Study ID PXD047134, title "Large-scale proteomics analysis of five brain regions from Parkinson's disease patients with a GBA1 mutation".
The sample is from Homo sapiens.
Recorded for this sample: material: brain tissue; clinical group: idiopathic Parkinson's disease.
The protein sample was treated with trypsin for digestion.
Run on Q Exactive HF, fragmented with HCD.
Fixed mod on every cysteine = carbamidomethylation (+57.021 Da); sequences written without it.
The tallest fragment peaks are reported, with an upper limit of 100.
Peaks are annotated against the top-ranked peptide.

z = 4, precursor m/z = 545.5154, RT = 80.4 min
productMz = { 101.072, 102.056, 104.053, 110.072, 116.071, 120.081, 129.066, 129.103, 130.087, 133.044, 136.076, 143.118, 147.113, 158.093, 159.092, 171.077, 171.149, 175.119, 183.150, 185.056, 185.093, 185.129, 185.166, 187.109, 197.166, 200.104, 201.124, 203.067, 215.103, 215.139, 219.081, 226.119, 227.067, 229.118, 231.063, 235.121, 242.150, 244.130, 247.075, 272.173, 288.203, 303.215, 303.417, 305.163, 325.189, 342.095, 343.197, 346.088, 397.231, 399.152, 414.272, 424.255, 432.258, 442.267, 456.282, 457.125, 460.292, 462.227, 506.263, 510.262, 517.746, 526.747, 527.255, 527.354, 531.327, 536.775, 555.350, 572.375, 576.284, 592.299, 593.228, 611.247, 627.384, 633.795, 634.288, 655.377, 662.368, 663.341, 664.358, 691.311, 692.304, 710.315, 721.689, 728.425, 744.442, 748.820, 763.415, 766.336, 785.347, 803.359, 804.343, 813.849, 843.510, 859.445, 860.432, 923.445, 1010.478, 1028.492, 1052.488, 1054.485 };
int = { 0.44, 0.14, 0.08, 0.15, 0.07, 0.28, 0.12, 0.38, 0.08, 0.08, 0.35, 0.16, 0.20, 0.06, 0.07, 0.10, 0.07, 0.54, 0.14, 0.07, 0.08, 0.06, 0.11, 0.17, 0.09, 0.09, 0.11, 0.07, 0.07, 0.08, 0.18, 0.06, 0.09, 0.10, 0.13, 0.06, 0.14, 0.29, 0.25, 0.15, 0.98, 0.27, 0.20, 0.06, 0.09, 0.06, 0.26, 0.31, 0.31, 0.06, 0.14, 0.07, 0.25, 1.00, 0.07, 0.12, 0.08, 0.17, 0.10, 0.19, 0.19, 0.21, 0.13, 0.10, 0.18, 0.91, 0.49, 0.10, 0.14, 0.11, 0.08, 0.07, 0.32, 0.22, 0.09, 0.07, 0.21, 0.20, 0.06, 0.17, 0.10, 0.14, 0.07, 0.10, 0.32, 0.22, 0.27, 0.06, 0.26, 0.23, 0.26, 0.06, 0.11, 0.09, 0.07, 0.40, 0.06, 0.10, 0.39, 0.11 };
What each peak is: y(1) +R = 175.119, y(2) +K = 303.215, y(3) +E = 432.258, y(4) +V = 531.327, y(5) +M = 662.368, y(6) +T = 763.415, y(7) +C = 923.445, y(7)++ = 462.227, y(8) +E = 1052.488, y(8)++ = 526.747, y(9)++ +V = 576.284, y(10)++ +D = 633.795, y(11)++ +D = 691.311, y(12)++ +D = 748.820, b(2) +KD = 244.130, b(3) +V = 343.197, b(4) +V = 442.267, b(5) +I = 555.350, b(9) = 1028.492, y(1)-NH3 = 158.093, y(8)-H2O++ = 517.746, y(13)-NH3++ = 804.343, b(2)-H2O = 226.119, b(3)-H2O = 325.189, b(4)-H2O = 424.255, b(9)-H2O = 1010.478, a(4) = 414.272, a(5) = 527.354, internal DDD = 346.088, immonium Q = 101.072, immonium E = 102.056, immonium M = 104.053, immonium C(cam) = 133.044
Proposed sequence: KDVVIQDDDVECTMVEKR, high, 99%
Elemental formula: C89H151N25O34S2; Monoisotopic mass: 2178.0297 Da; Explained intensity: 43%; Backbone bonds with an ion: 16 of 17; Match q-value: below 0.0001; Observed mass: 2178.032 Da